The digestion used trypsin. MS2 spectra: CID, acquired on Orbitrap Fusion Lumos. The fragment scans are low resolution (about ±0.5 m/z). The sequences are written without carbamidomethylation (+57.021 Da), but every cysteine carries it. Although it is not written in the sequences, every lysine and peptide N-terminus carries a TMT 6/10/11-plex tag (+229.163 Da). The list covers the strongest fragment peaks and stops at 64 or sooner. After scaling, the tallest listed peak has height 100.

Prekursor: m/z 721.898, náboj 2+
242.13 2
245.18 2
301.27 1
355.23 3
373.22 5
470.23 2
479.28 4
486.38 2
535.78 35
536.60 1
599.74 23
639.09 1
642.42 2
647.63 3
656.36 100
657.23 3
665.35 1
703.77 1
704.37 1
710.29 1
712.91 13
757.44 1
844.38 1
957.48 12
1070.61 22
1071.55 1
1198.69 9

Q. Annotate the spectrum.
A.
b1: 301.27
y3-H2O: 355.23
y3: 373.22
y4: 486.38
b4: 642.42
prec-H2O²⁺: 712.91
b5: 757.44
b7: 957.48
b8: 1070.61
b8+i: 1071.55
b9: 1198.69

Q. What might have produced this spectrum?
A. APDEDSLIQLL (99%)

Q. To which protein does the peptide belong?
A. Peptidyl-tRNA hydrolase 2, mitochondrial (Ptrh2, F6S1A7), residues 122 to 132.

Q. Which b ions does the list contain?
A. b1, b4, b5, b7, b8 and b9.